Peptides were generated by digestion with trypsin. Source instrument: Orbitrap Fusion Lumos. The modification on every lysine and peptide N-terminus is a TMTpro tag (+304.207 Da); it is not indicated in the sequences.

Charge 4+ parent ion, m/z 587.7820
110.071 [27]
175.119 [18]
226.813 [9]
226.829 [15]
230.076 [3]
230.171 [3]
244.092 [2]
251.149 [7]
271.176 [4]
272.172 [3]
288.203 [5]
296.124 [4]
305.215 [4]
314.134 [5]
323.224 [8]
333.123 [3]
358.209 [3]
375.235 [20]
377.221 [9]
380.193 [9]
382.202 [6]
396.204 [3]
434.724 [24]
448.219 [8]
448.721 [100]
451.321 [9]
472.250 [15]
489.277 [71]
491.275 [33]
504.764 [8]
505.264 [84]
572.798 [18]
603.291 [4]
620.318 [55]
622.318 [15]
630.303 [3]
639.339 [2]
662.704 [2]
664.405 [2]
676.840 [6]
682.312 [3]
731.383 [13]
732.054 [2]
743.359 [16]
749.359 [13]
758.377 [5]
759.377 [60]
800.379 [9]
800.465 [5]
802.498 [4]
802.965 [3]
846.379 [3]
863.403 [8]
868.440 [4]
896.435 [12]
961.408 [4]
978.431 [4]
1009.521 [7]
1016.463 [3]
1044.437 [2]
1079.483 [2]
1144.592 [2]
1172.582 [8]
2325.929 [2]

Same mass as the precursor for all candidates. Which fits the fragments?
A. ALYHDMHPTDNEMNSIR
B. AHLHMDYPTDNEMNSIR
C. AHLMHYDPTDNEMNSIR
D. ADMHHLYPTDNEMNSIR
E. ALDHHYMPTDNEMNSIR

(D)

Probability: 99%
Labelled peaks: 175.119 -> y_1, 288.203 -> y_2, 375.235 -> y_3, 489.277 -> y_4, 620.318 -> y_5, 749.359 -> y_6, 863.403 -> y_7, 978.431 -> y_8, 1079.483 -> y_9, 491.275 -> b_2, 622.318 -> b_3, 759.377 -> b_4, 380.193 -> b_4 2+, 896.435 -> b_5, 448.721 -> b_5 2+, 1009.521 -> b_6, 505.264 -> b_6 2+, 1172.582 -> b_7, 743.359 -> b_10 2+, 800.379 -> b_11 2+, 271.176 -> y_2-NH3, 358.209 -> y_3-NH3, 472.250 -> y_4-NH3, 603.291 -> y_5-NH3, 846.379 -> y_7-NH3, 961.408 -> y_8-NH3, 676.840 -> b_9-H2O 2+, 731.383 -> a_4, 868.440 -> a_5, 1144.592 -> a_7, 230.076 -> DN internal, 244.092 -> NE internal, 251.149 -> HL internal, 296.124 -> PTD-H2O internal, 314.134 -> PTD internal, 333.123 -> MNS internal, 110.071 -> immonium H, 305.215 -> cleaved tag